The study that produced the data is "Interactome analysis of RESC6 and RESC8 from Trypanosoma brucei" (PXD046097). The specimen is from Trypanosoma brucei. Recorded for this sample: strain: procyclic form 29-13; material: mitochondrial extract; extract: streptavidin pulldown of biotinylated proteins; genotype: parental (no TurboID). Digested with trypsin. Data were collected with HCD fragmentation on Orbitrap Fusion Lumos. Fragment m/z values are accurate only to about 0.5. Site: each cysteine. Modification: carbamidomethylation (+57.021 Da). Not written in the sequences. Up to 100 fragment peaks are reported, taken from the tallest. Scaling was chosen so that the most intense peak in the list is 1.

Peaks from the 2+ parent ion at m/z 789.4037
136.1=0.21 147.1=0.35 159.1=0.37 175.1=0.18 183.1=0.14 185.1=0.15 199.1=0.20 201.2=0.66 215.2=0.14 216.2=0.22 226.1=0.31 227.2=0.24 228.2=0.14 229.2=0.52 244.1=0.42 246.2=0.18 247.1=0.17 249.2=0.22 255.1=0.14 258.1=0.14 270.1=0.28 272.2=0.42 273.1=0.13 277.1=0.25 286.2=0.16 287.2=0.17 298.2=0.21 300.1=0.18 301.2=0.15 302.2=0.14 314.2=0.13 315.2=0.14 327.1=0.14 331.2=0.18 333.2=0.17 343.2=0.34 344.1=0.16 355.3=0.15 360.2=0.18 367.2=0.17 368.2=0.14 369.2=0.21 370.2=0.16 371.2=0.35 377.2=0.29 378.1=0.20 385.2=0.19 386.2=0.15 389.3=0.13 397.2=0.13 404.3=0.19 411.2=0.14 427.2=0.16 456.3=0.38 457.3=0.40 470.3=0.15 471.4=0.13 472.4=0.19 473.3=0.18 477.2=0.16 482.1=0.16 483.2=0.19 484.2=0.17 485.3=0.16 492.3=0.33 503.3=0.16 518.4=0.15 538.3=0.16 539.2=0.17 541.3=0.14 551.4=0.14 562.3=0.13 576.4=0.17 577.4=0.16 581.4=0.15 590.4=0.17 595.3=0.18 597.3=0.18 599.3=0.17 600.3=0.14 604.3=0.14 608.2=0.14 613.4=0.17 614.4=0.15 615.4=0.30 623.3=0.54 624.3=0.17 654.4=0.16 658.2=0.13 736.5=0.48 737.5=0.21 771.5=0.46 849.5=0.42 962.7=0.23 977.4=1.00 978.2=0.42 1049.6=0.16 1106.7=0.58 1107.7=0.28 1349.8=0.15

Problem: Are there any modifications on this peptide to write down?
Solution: No reportable modification.

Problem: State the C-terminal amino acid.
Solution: K (lysine).

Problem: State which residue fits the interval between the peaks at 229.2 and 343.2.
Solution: Between the peaks lies a gap of 114.0, matching asparagine (N), for which the residue mass is 114.0.

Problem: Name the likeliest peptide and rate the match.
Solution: VENEGSLLIMDMVK [firm]

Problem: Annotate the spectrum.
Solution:
- 147.1: y1
- 201.2: a2
- 229.2: b2
- 246.2: y2
- 315.2: a3
- 343.2: b3
- 377.2: y3
- 472.4: b4
- 492.3: y4
- 599.3: b6-NH3
- 623.3: y5
- 624.3: y5 iso1
- 736.5: y6
- 737.5: y6 iso1
- 849.5: y7
- 962.7: y8
- 1049.6: y9
- 1106.7: y10
- 1107.7: y10 iso1
- 1349.8: y12

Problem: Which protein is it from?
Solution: CS domain-containing protein (Tb11.01.3290, Q383D2), residues 75 to 88.

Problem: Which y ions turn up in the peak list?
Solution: y1, y2, y3, y4, y5, y6, y7, y8, y9, y10 and y12.

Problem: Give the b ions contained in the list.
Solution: b2, b3 and b4.

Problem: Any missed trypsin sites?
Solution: The peptide contains none.